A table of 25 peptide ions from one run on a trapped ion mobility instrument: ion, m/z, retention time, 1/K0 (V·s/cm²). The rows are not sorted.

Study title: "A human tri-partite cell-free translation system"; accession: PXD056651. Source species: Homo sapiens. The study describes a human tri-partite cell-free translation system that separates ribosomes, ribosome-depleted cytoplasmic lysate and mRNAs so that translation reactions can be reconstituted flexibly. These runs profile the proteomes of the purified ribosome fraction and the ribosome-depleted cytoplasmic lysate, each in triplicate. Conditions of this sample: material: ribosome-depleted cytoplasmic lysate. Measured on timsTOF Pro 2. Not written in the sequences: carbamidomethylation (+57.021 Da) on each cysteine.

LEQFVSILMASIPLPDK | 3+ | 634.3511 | 105.4 min | 0.912
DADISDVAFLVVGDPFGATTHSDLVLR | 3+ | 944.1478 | 104.8 min | 1.164
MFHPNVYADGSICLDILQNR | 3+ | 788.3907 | 89.1 min | 0.954
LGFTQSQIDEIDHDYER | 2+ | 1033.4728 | 67.9 min | 1.191
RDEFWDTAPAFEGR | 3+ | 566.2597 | 68.5 min | 0.796
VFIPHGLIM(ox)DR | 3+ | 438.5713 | 62.0 min | 0.778
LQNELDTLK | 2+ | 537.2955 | 43.7 min | 0.874
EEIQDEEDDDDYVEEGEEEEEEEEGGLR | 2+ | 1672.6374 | 64.6 min | 1.412
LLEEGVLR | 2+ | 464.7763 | 51.2 min | 0.798
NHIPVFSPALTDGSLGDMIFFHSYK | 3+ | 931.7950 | 103.8 min | 1.191
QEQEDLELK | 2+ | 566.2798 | 31.9 min | 0.906
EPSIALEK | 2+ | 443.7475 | 37.4 min | 0.779
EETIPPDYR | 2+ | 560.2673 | 36.8 min | 0.836
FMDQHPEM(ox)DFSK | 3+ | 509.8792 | 35.7 min | 0.829
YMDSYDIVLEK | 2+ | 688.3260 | 69.7 min | 0.978
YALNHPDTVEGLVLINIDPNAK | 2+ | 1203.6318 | 93.9 min | 1.291
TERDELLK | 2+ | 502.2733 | 18.7 min | 0.845
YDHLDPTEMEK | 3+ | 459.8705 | 37.5 min | 0.726
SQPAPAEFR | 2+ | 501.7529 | 27.8 min | 0.829
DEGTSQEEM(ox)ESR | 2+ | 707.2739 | 9.4 min | 0.928
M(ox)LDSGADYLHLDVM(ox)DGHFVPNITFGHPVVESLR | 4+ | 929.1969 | 97.3 min | 1.072
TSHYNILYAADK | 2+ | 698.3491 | 42.8 min | 0.985
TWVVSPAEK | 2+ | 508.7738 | 44.6 min | 0.833
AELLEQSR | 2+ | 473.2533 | 25.8 min | 0.811
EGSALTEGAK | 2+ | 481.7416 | 14.6 min | 0.782